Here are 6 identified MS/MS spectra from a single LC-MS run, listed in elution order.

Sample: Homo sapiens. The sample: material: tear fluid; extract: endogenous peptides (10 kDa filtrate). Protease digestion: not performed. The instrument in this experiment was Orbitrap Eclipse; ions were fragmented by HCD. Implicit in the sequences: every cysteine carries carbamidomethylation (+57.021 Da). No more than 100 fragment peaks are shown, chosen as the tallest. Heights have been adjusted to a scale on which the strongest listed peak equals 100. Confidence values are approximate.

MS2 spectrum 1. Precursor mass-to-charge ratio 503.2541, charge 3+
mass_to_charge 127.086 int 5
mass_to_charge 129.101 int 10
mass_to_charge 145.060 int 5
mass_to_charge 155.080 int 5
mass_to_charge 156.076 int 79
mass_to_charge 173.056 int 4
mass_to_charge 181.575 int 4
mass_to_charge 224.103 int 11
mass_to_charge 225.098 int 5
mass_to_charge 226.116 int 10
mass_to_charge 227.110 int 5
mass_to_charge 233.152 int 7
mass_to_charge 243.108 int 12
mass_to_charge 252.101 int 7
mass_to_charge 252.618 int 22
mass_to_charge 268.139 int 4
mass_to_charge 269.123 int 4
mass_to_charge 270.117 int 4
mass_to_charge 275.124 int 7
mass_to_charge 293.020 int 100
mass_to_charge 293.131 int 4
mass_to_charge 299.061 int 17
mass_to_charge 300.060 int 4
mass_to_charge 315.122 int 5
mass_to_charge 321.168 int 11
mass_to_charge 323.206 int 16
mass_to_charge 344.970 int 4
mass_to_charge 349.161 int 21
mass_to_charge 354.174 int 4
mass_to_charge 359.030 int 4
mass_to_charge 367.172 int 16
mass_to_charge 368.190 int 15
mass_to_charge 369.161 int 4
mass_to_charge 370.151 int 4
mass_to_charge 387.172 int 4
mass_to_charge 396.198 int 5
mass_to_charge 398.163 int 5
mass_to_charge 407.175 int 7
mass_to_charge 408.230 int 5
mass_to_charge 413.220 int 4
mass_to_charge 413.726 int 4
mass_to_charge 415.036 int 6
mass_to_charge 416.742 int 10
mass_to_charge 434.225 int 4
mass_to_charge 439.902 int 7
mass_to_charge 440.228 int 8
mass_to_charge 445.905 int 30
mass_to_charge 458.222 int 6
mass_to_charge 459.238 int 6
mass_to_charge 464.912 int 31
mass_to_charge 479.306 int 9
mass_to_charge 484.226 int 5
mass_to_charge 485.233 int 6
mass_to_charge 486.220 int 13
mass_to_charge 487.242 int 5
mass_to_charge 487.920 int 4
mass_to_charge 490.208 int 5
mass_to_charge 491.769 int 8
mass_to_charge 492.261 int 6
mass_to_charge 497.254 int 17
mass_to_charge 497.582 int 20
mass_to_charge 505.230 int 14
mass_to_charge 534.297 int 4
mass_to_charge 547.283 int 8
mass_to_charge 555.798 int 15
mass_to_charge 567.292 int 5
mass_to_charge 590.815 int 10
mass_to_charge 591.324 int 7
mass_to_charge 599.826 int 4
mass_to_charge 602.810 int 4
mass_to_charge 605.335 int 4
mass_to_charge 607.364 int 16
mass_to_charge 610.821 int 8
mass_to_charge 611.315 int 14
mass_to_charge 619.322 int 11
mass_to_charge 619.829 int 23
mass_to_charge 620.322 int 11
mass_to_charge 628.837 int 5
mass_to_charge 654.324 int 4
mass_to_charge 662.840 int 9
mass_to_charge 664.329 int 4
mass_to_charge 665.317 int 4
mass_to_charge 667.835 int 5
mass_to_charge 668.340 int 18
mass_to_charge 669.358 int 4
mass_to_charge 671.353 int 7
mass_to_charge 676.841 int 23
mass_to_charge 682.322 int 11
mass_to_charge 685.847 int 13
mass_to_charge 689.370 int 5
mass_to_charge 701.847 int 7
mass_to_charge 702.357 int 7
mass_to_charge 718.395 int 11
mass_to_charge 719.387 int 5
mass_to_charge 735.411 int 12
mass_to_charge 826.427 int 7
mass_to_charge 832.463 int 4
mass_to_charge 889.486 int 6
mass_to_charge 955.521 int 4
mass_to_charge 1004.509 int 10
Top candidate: DGPQQRPPKPGGHH (near certain, 99%)
Protein: Proline-rich protein 4 (PRR4, Q16378); Neutral mass: 1506.740 Da
Labelled peaks:
a2: 145.060
y1: 156.076
b2: 173.056
b3-H2O: 252.101
y5(2+): 252.618
y2-H2O: 275.124
y2: 293.131
int(PPK): 323.206
int(PGGH): 349.161
int(PQQ): 354.174
b4: 398.163
y4: 407.175
int(QQR): 413.220
y12(3+): 445.905
y13(3+): 464.912
int(RPPK): 479.306
y9(2+): 491.769
precursor-H2O(3+): 497.254
precursor-NH3(3+): 497.582
int(PPKPGG): 534.297
y10-NH3(2+): 547.283
y10(2+): 555.798
y11-NH3(2+): 611.315
y11(2+): 619.829
a6: 654.324
b13-H2O(2+): 667.835
b13-NH3(2+): 668.340
b13(2+): 676.841
b6: 682.322
y8: 826.427
b9: 1004.509

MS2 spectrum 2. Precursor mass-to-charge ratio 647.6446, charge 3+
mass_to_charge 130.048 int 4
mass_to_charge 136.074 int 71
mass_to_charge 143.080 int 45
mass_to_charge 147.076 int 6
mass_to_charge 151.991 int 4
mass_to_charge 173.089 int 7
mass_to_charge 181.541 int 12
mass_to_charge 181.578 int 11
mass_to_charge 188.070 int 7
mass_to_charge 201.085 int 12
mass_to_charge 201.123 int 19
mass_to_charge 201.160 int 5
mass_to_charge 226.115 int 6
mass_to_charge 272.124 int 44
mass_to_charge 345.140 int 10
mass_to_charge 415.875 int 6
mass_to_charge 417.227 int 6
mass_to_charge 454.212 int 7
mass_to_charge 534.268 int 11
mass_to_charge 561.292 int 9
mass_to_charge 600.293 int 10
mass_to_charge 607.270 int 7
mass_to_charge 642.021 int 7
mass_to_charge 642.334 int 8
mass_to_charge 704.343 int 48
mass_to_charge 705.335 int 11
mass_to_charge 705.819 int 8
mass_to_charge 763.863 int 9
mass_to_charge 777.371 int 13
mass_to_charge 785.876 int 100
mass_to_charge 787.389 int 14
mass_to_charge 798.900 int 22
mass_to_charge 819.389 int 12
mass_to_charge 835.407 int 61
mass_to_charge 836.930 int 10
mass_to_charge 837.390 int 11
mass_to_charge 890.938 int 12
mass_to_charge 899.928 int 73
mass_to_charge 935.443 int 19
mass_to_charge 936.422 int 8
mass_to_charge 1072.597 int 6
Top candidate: AAEVYGTERQPRTHYY (very likely, 90%)
Protein: Lactotransferrin (LTF, P02788); Neutral mass: 1939.912 Da
Labelled peaks:
immonium Y: 136.074
b2: 143.080
int(AE): 201.085
b3: 272.124
y2: 345.140
y11(2+): 704.343
y12-NH3(2+): 777.371
y12(2+): 785.876
b14(2+): 798.900
y6-NH3: 819.389
y13(2+): 835.407
y14-H2O(2+): 890.938
y14(2+): 899.928
y15(2+): 935.443

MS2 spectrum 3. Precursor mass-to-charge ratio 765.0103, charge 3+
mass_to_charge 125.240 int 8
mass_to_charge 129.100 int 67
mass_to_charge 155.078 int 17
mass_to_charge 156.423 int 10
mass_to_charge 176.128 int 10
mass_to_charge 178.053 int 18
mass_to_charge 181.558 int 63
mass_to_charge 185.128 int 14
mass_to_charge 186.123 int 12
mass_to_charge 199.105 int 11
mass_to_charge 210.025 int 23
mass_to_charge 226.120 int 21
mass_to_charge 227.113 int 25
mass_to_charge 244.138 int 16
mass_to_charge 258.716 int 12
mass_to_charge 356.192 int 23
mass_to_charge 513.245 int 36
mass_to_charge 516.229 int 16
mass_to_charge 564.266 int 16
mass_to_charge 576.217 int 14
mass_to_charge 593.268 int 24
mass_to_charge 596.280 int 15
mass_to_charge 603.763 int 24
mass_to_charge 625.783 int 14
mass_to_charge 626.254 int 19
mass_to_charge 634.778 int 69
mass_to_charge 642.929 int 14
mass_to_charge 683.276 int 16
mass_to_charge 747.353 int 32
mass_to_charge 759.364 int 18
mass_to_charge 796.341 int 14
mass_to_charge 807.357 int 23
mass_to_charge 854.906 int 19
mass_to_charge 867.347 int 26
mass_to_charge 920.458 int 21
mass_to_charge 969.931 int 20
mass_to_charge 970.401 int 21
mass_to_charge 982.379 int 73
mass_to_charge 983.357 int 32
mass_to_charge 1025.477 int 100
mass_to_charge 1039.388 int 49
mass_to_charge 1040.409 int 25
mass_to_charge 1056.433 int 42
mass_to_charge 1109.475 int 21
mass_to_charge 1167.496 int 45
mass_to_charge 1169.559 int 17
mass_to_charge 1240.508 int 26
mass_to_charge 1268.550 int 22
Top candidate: SRYWCNDGKTPGAVNACHLS (very likely, 90%)
Protein: Lysozyme C (LYZ, P61626); Neutral mass: 2292.009 Da
Labelled peaks:
int(GK): 186.123
int(PGA): 226.120
b2-NH3: 227.113
b2: 244.138
y3: 356.192
y10(2+): 513.245
y4: 516.229
b10-H2O(2+): 625.783
b10-NH3(2+): 626.254
b10(2+): 634.778
b6: 867.347
b7: 982.379
y10: 1025.477
b8: 1039.388
b9: 1167.496
b10: 1268.550

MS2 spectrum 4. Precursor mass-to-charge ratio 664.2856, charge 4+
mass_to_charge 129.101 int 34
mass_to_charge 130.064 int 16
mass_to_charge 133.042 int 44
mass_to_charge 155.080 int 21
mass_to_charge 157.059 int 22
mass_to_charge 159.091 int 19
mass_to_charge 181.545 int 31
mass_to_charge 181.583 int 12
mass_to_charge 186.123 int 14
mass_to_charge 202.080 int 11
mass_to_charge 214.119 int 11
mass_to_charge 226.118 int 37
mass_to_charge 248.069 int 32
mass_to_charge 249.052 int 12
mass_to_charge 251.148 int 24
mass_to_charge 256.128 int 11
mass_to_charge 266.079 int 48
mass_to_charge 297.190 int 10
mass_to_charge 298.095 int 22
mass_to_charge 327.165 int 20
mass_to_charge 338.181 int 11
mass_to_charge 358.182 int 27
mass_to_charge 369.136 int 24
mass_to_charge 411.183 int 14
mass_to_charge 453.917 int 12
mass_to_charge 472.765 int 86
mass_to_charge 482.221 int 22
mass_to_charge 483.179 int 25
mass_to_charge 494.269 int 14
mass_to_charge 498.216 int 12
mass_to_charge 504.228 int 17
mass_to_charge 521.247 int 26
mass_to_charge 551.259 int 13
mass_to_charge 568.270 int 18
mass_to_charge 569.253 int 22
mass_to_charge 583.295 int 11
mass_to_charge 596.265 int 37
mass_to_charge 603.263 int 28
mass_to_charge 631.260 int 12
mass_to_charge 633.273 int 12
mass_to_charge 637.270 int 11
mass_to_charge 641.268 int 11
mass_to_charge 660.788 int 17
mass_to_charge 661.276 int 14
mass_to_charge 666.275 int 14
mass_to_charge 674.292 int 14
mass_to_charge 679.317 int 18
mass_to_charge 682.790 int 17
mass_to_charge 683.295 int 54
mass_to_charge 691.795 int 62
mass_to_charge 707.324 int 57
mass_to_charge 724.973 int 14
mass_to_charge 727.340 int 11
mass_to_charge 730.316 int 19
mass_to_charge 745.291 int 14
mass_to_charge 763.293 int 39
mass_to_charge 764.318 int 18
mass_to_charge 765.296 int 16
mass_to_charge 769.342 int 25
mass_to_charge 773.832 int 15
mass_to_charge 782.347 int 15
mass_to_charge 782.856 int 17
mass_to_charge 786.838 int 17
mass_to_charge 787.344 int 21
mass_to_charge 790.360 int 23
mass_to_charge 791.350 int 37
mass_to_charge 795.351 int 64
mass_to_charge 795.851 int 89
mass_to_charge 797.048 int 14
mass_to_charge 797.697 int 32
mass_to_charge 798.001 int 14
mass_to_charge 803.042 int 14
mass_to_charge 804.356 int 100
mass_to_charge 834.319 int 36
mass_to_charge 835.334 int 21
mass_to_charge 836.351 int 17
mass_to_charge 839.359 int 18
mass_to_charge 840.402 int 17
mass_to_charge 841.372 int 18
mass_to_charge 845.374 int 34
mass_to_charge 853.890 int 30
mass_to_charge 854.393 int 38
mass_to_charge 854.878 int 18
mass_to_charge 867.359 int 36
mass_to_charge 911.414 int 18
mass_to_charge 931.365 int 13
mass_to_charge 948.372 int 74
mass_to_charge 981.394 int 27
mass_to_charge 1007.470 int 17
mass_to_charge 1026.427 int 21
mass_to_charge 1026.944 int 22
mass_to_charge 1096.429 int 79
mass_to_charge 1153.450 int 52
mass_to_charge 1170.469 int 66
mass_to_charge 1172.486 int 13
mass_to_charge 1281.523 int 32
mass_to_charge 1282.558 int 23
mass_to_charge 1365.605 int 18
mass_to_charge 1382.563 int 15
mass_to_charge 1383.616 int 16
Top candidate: NSRYWCNDGKTPGAVNACHLSCS (near certain, 99%)
Protein: Lysozyme C (LYZ, P61626); Neutral mass: 2653.113 Da
Labelled peaks:
immonium C(cam): 133.042
int(PG): 155.080
immonium W: 159.091
int(GK): 186.123
b2: 202.080
int(VN): 214.119
int(PGA): 226.118
y2-H2O: 248.069
int(HL): 251.148
int(TPG): 256.128
y2: 266.079
int(CH): 298.095
int(TPGA): 327.165
int(HLS): 338.181
b3: 358.182
int(ACH): 369.136
int(CHL): 411.183
int(NACH): 483.179
b4-NH3: 504.228
b4: 521.247
y5: 603.263
b10(2+): 641.268
int(RYWC): 666.275
b11-H2O(2+): 682.790
b11-NH3(2+): 683.295
b11(2+): 691.795
b5: 707.324
b19(3+): 730.316
y6: 763.293
b14-H2O(2+): 795.351
b14-NH3(2+): 795.851
b14(2+): 804.356
y7: 834.319
a6: 839.359
b15-NH3(2+): 845.374
b15(2+): 853.890
b15(2+) isotope: 854.393
b6: 867.359
y8: 948.372
b7: 981.394
b18(2+): 1026.427
b8: 1096.429
b9: 1153.450
b10: 1281.523

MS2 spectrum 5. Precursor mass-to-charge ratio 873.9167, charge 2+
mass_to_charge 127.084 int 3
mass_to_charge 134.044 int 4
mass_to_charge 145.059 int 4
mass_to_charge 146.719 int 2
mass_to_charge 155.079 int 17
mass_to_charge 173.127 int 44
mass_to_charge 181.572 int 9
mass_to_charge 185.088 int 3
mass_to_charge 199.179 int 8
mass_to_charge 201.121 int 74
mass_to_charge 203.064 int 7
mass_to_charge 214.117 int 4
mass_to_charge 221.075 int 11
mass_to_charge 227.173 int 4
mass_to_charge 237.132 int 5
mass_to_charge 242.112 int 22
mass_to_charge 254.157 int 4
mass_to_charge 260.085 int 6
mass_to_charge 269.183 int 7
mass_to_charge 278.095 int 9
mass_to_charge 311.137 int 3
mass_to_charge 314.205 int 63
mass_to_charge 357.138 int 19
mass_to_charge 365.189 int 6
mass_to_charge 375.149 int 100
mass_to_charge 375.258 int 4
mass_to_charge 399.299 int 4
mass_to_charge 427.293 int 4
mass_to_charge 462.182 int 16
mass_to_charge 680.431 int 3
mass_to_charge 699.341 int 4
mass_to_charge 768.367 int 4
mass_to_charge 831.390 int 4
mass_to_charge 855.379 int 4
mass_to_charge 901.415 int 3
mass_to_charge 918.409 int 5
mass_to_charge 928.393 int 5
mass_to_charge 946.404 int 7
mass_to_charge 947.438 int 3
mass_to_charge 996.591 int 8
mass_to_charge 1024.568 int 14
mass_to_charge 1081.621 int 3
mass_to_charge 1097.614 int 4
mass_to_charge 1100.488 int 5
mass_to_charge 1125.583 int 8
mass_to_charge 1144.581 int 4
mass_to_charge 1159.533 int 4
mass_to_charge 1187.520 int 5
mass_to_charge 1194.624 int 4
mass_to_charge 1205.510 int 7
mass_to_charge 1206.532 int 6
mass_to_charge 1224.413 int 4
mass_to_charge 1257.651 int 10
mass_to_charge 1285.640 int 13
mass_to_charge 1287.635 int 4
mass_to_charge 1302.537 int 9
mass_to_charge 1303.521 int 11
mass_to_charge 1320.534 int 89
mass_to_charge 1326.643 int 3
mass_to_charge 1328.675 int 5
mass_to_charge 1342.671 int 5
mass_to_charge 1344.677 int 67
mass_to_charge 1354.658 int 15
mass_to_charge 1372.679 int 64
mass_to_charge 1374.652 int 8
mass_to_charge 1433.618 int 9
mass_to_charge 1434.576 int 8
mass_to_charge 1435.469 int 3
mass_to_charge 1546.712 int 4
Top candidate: SILIPRQSETCSPGSD (near certain, 99%)
Neutral mass: 1745.819 Da
Labelled peaks:
int(PG-CO): 127.084
y1: 134.044
int(GS): 145.059
int(PG): 155.079
a2: 173.127
int(IL-CO): 199.179
b2: 201.121
y2-H2O: 203.064
y2: 221.075
int(IL): 227.173
int(SPG): 242.112
int(PR): 254.157
y3-H2O: 260.085
y3: 278.095
b3: 314.205
y4-H2O: 357.138
y4: 375.149
b4: 427.293
y5: 462.182
b6: 680.431
int(PRQSET): 699.341
b9: 1024.568
a11: 1257.651
b11: 1285.640
y12-H2O: 1302.537
y12-NH3: 1303.521
y12: 1320.534
a12: 1344.677
b12-H2O: 1354.658
b12: 1372.679
y13: 1433.618
y14: 1546.712

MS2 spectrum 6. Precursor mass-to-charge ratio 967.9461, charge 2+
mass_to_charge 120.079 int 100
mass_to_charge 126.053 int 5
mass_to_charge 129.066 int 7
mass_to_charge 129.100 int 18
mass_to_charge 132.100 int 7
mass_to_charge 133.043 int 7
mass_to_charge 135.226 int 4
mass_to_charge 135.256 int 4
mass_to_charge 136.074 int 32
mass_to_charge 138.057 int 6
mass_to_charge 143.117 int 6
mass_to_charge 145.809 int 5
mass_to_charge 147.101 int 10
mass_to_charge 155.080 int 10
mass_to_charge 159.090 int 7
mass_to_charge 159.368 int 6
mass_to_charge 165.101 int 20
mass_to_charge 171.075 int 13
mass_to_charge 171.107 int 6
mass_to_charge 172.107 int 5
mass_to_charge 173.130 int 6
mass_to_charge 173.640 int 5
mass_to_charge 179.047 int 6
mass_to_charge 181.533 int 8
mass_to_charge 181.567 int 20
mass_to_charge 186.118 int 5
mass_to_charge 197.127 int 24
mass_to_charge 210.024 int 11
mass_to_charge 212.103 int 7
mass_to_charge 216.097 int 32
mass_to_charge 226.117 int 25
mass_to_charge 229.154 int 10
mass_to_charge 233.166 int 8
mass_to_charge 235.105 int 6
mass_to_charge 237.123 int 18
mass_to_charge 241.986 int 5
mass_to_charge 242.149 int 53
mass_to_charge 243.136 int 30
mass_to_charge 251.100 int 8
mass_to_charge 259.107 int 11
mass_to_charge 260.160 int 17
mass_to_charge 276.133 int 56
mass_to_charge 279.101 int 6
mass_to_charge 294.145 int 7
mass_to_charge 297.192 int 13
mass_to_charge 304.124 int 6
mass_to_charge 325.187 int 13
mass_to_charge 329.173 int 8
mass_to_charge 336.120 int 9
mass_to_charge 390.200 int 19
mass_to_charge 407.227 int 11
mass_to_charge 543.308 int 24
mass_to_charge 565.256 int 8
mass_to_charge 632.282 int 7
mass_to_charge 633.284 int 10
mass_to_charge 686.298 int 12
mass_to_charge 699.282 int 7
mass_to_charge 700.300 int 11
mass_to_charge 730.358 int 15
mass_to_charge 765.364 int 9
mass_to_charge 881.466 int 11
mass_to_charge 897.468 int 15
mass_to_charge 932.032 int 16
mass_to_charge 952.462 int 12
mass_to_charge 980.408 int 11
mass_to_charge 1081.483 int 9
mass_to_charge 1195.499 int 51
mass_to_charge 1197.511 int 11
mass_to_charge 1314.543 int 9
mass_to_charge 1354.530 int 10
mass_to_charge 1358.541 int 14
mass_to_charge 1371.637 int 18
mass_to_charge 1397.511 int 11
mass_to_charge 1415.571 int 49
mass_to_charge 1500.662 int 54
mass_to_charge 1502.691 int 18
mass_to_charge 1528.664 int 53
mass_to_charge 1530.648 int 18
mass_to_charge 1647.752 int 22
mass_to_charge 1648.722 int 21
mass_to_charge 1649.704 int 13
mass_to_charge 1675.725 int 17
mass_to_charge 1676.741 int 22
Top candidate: TNYNAGDRSTDYGIFQI (near certain, 99%)
Protein: Lysozyme C (LYZ, P61626); Neutral mass: 1933.878 Da
Labelled peaks:
immonium F: 120.079
y1: 132.100
immonium Y: 136.074
b2: 216.097
y2-H2O: 242.149
y2-NH3: 243.136
y2: 260.160
int(DYG): 336.120
y3-NH3: 390.200
y3: 407.227
b13-H2O(2+): 699.282
b11: 1195.499
b12: 1358.541
y12: 1371.637
b13: 1415.571
a14: 1500.662
b14: 1528.664
b15: 1675.725
b15 isotope: 1676.741